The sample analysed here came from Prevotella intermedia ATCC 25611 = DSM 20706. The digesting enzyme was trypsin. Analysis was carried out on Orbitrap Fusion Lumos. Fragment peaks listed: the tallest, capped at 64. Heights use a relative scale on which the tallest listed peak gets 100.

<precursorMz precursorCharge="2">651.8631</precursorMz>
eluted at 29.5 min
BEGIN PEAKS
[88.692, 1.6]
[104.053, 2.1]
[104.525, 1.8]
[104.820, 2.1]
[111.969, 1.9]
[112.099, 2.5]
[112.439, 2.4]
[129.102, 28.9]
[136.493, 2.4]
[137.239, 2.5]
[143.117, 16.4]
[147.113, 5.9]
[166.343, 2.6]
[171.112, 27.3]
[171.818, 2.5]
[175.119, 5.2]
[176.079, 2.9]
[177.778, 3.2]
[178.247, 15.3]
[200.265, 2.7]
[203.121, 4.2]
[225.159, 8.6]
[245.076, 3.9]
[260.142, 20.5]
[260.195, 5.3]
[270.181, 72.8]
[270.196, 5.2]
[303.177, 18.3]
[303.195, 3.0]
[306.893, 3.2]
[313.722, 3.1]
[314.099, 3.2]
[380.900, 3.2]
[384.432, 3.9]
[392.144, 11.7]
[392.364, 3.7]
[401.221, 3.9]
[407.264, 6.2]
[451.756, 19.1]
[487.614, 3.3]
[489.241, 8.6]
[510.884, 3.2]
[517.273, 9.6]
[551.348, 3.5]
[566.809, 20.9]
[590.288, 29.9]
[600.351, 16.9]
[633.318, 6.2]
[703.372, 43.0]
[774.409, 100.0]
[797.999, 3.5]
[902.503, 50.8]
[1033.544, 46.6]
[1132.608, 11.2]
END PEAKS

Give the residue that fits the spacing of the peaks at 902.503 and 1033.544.
A gap of 131.041 fits methionine (M), residue mass 131.040.

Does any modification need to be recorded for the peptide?
Modifications to report: none.

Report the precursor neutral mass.
1301.712 Da, from (m/z − 1.00728) × 2.

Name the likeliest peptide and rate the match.
- GIVMKAITGEQR, probability 99%

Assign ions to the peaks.
104.053 M immonium; 143.117 a2; 171.112 b2; 175.119 y1; 260.142 int MK; 270.181 b3; 303.177 y2; 401.221 b4; 451.756 y8^2+; 489.241 y4; 517.273 y9^2+; 566.809 y10^2+; 590.288 y5; 600.351 b6; 703.372 y6; 774.409 y7; 902.503 y8; 1033.544 y9; 1132.608 y10

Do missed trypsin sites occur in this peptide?
1 missed: after K5.

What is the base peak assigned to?
The signal at m/z 774.409 is annotated y7: the last 7 residues (AITGEQR), charge 1+.

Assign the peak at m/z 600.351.
m/z 600.351: b6, the first 6 residues (GIVMKA), charge 1+.